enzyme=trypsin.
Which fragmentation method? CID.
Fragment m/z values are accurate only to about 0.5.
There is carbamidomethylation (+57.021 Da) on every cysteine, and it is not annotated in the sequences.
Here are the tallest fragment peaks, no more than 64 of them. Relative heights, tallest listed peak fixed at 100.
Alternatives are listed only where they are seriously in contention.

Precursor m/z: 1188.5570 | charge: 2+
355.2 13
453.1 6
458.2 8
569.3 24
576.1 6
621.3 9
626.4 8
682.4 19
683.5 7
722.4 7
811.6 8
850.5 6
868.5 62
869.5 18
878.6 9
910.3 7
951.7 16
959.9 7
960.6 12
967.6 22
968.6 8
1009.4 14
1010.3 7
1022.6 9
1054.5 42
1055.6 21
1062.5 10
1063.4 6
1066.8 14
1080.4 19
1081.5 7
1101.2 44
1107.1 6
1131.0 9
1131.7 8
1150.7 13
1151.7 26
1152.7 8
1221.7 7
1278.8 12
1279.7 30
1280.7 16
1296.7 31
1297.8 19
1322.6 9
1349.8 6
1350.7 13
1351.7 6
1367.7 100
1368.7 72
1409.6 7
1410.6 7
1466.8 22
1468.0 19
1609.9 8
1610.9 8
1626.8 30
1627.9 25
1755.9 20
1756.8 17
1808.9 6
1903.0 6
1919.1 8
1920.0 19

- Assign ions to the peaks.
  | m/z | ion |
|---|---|
| 355.2 | y3 |
| 569.3 | y5 |
| 682.4 | y6 |
| 811.6 | y7 |
| 868.5 | y8 |
| 967.6 | y9 |
| 1054.5 | y10 |
| 1296.7 | y12 |
| 1367.7 | y13 |
| 1466.8 | y14 |
| 1626.8 | y15 |
| 1755.9 | y16 |
| 878.6 | y16^2 |
| 1919.1 | y17 |
| 959.9 | y17^2 |
| 1066.8 | y19^2 |
| 1131.0 | y20^2 |
| 458.2 | b4 |
| 621.3 | b5 |
| 910.3 | b7 |
| 1009.4 | b8 |
| 1080.4 | b9 |
| 1322.6 | b11 |
| 1409.6 | b12 |
| 850.5 | y8-H2O |
| 1150.7 | y11-H2O |
| 1279.7 | y12-NH3 |
| 1349.8 | y13-H2O |
| 1350.7 | y13-NH3 |
| 1609.9 | y15-NH3 |
| 1062.5 | b9-H2O |
| 722.4 | a6 |
| 683.5 | y6 iso1 |
| 869.5 | y8 iso1 |
| 968.6 | y9 iso1 |
| 1010.3 | b8 iso1 |
| 1055.6 | y10 iso1 |
| 1081.5 | b9 iso1 |
| 1280.7 | y12-NH3 iso1 |
| 1297.8 | y12 iso1 |
| 1351.7 | y13-NH3 iso1 |
| 1368.7 | y13 iso1 |
| 1410.6 | b12 iso1 |
| 1468.0 | y14 iso1 |
| 1610.9 | y15-NH3 iso1 |
| 1627.9 | y15 iso1 |
| 1756.8 | y16 iso1 |

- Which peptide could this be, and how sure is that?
  DENVYECVAQNSVGEITIHAK (very strong, 99%)

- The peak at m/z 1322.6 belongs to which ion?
  The m/z 1322.6 peak is b11, meaning the first 11 residues (DENVYECVAQN), charge 1+.

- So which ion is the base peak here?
  Peak at m/z 1367.7, assigned y13: the last 13 residues (AQNSVGEITIHAK), charge 1+.